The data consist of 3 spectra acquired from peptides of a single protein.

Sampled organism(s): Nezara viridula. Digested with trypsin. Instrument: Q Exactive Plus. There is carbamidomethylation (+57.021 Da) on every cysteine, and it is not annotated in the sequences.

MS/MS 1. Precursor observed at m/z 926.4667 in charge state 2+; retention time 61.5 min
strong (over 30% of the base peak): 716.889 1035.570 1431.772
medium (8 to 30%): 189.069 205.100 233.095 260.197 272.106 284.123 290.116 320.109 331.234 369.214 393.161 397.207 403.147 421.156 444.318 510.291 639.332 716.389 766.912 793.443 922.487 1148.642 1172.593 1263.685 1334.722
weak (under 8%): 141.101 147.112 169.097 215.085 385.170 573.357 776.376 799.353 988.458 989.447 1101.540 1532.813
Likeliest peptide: MGMTPADIIEGYELALK
Confidence: 0.99
Runners-up: none
Identified fragments: 141.10 int PA-CO, 147.11 y1, 169.10 int PA, 189.07 b2, 205.10 int MT-CO, 215.09 int MT-H2O, 233.10 int MT, 260.20 y2, 272.11 int GMT-H2O, 284.12 int PAD, 290.12 int GMT, 320.11 b3, 331.23 y3, 385.17 int TPAD, 393.16 a4, 397.21 int PADI, 403.15 b4-H2O, 421.16 b4, 444.32 y4, 510.29 int PADII, 573.36 y5, 639.33 int PADIIE, 716.39 y13^2, 716.89 y13^2+i, 766.91 y14^2, 793.44 y7, 799.35 b8-H2O, 922.49 y8, 1035.57 y9, 1263.69 y11, 1334.72 y12, 1431.77 y13, 1532.81 y14

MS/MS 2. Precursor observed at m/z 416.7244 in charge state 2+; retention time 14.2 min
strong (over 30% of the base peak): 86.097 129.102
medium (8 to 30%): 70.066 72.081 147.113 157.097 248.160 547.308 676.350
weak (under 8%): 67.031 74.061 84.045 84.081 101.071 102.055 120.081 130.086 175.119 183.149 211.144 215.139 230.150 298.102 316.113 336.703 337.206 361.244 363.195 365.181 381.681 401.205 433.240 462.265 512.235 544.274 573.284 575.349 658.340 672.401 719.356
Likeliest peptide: GVEGEITK
Confidence: 0.99
Runners-up: none
Identified fragments: 72.08 immonium V, 74.06 immonium T, 84.05 immonium E-H2O, 84.08 immonium K-NH3, 86.10 immonium L/I, 102.06 immonium E, 129.10 a2, 130.09 y1-NH3, 147.11 y1, 157.10 b2, 215.14 int IT, 230.15 y2-H2O, 248.16 y2, 298.10 int EGE-H2O, 316.11 int EGE, 361.24 y3, 401.21 int GEIT, 547.31 y5, 658.34 y6-H2O, 676.35 y6

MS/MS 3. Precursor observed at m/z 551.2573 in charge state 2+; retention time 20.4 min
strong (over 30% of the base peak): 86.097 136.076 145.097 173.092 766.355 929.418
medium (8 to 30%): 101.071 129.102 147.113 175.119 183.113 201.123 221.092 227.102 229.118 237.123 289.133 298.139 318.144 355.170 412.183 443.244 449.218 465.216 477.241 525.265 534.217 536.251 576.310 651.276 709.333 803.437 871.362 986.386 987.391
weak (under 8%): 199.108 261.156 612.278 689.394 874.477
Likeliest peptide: TAYGPYGMNK
Confidence: 0.99
Runners-up: none
Identified fragments: 129.10 y1-H2O, 136.08 immonium Y, 145.10 a2, 147.11 y1, 173.09 b2, 221.09 int YG, 261.16 y2, 318.14 b3-H2O, 355.17 y6^2, 449.22 y4, 465.22 y8^2, 612.28 y5, 709.33 y6, 766.36 y7, 929.42 y8

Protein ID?
T-complex protein 1 subunit theta (NEZAVI_LOCUS10842, A0A9P0MSR5).

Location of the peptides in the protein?
TAYGPYGMNK (45-54), MGMTPADIIEGYELALK (121-137), GVEGEITK (226-233).

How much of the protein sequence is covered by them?
Coverage: 35 of 546 residues, 6%.